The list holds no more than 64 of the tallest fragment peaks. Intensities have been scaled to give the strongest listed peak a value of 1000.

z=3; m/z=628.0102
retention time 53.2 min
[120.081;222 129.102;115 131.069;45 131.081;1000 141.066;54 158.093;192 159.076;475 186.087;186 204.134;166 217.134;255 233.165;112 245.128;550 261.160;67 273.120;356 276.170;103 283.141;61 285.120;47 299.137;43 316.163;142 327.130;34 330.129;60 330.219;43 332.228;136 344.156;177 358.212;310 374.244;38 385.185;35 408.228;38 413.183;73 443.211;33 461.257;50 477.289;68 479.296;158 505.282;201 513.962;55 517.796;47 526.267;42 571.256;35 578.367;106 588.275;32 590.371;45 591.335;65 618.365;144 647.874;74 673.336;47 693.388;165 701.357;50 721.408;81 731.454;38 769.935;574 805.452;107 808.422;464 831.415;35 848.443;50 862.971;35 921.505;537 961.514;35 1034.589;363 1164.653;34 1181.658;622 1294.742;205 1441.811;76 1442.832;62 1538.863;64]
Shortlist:
* SANAPFIFLIDDVFKGK | 99%
Mods: none
Molecular formula: C90H136N20O24
Theoretical neutral mass: 1881.0036 Da
Precursor error: +2.7 ppm
Share of listed intensity explained: 92%
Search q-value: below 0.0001
Neutral mass: 1881.009 Da
Residues whose order the peaks leave open: S1-A2, G16-K17
Ions assigned: a2 = 131.081, y10 = 1181.658, y13 2+ = 769.935, internal PF = 245.128, y8 = 921.505, b2 = 159.076, y7 = 808.422, y9 = 1034.589, b3 = 273.120, internal PFI = 358.212, internal PF-CO = 217.134, Imm-F = 120.081, y11 = 1294.742, internal PFIF = 505.282, internal AN-CO = 158.093, internal AN = 186.087, b4 = 344.156, y2 = 204.134, y6 = 693.388, y4 = 479.296, internal PFIFL = 618.365, a4 = 316.163, y3 = 332.228, y1-H2O = 129.102, internal FI-CO = 233.165, y14 2+ = 805.452, y5 = 578.367, internal FK = 276.170, y12 2+ = 721.408, y12 = 1441.811, y11 2+ = 647.874, internal FI = 261.160, y10 2+ = 591.335, y13 = 1538.863, internal NAP = 283.141, internal DDV = 330.129, b2-H2O = 141.066, y8 2+ = 461.257, b7 = 701.357, y9 2+ = 517.796, internal IFL = 374.244, internal FIF = 408.228, b9 = 961.514, b6-NH3 = 571.256, b4-NH3 = 327.130, internal IDDV = 443.211, b6 = 588.275

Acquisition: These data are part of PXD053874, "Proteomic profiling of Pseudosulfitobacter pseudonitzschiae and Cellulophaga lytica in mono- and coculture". Species listed for the study: Cellulophaga lytica and Pseudosulfitobacter pseudonitzschiae. Cleavage enzyme: trypsin. Spectra from Orbitrap Exploris 480, fragmentation method HCD.